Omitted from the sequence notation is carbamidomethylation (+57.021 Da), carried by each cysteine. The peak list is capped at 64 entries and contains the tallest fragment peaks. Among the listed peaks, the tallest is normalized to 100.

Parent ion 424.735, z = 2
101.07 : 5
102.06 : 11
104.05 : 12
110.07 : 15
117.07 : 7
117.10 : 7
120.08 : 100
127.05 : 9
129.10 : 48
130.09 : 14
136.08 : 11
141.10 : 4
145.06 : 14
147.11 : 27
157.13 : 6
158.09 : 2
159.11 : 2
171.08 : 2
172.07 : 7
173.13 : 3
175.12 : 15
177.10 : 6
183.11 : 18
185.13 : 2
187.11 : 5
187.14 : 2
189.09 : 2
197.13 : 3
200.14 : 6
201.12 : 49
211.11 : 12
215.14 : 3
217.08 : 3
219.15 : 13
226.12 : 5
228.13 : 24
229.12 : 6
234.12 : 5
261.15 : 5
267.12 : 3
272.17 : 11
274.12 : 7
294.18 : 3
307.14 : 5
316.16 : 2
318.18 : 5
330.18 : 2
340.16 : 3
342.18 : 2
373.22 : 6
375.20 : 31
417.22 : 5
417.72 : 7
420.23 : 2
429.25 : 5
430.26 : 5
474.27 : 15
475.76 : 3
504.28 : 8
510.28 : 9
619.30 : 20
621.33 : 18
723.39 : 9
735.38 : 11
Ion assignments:
147.11	y1
261.15	y2
318.18	y3
621.33	y6
735.38	y7
228.13	b2
375.20	b3
474.27	b4
129.10	y1-H2O
130.09	y1-NH3
211.11	b2-NH3
200.14	a2
120.08	imm F
Best hit: INFVGGNK
Certainty: almost certain
Runners-up: none
PTMs: none
Calculated mass: 847.4552 Da
Share of listed intensity explained: 46%
Backbone bonds with an ion: 7 of 7
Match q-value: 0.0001
Protein match: Zinc finger RNA-binding protein (ZFR, Q96KR1)
Position in protein: 502-509
Protein's organism: Homo sapiens
Observed mass: 847.455 Da

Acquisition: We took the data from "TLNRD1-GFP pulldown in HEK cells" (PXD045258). Derived from Homo sapiens. Experimental condition: strain: HEK293T; material: cell lysate; genotype: transient expression of GFP-TLNRD1; treatment: GFP-TLNRD1 bait; medium: DMEM with 10% fetal bovine serum; extract: GFP-Trap pulldown. Enzyme used for proteolysis: trypsin. Peptides were fragmented with HCD and the spectra were recorded on Orbitrap Fusion Lumos.